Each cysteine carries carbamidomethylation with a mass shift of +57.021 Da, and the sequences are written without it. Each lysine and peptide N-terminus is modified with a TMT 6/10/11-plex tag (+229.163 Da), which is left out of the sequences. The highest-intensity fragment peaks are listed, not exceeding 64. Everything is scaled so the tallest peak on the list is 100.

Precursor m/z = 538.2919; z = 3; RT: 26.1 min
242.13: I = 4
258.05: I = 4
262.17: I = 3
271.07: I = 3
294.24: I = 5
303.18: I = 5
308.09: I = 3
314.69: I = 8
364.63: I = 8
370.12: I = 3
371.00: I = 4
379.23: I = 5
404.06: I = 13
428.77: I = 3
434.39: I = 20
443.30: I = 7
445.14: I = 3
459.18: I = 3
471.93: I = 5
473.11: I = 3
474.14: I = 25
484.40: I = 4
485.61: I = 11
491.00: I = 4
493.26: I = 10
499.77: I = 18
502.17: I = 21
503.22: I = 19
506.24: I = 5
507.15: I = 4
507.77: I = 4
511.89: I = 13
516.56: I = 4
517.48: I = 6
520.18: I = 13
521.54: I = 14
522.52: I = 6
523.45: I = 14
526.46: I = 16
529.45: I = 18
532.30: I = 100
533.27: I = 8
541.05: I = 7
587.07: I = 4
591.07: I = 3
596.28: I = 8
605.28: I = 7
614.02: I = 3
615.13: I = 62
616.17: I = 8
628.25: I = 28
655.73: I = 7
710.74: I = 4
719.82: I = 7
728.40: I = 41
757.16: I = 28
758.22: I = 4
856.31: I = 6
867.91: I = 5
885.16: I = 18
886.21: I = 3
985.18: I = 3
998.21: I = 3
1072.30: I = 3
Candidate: SQGIIQESHTQR
Reliability: 0.99
Monoisotopic mass: 1611.8532 Da | Mass error: +0.4 ppm | Explained intensity: 63% | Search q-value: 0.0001 | Protein match: Nesprin-1 (Syne1, Q6ZWR6) | Position in protein: 5080-5091 | Organism: Mus musculus | Neutral mass: 1611.854 Da | Residues the ladder does not order: S1-Q2
Interpreted peaks:
242.13: I = 4 (?)
258.05: I = 4 (?)
262.17: I = 3 (?)
271.07: I = 3 (?)
294.24: I = 5 (?)
303.18: I = 5 (y2+)
308.09: I = 3 (?)
314.69: I = 8 (?)
364.63: I = 8 (b5++)
370.12: I = 3 (?)
371.00: I = 4 (?)
379.23: I = 5 (y6++)
404.06: I = 13 (y3+)
428.77: I = 3 (b6++)
434.39: I = 20 (?)
443.30: I = 7 (y7++)
445.14: I = 3 (b2+)
459.18: I = 3 (?)
471.93: I = 5 (?)
473.11: I = 3 (?)
474.14: I = 25 (a3+)
484.40: I = 4 (?)
485.61: I = 11 (?)
491.00: I = 4 (?)
493.26: I = 10 (b7++)
499.77: I = 18 (y8++)
502.17: I = 21 (b3+)
503.22: I = 19 (?)
506.24: I = 5 (?)
507.15: I = 4 (?)
507.77: I = 4 (?)
511.89: I = 13 (?)
516.56: I = 4 (?)
517.48: I = 6 (?)
520.18: I = 13 (?)
521.54: I = 14 (?)
522.52: I = 6 (?)
523.45: I = 14 (?)
526.46: I = 16 (?)
529.45: I = 18 (?)
532.30: I = 100 (prec-H2O+++)
533.27: I = 8 (?)
541.05: I = 7 (y4+)
587.07: I = 4 (?)
591.07: I = 3 (?)
596.28: I = 8 (?)
605.28: I = 7 (b9++)
614.02: I = 3 (?)
615.13: I = 62 (b4+)
616.17: I = 8 (b4+ isotope)
628.25: I = 28 (y5+)
655.73: I = 7 (b10++)
710.74: I = 4 (?)
719.82: I = 7 (b11++)
728.40: I = 41 (b5+)
757.16: I = 28 (y6+)
758.22: I = 4 (y6+ isotope)
856.31: I = 6 (b6+)
867.91: I = 5 (?)
885.16: I = 18 (y7+)
886.21: I = 3 (y7+ isotope)
985.18: I = 3 (?)
998.21: I = 3 (?)
1072.30: I = 3 (b8+)

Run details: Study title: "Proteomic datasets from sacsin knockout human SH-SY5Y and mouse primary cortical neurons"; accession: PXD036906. Species of origin: Mus musculus. Protein cleavage by trypsin. Fragmentation mode: CID. Fragment masses are of low resolution, good to about 0.5 m/z.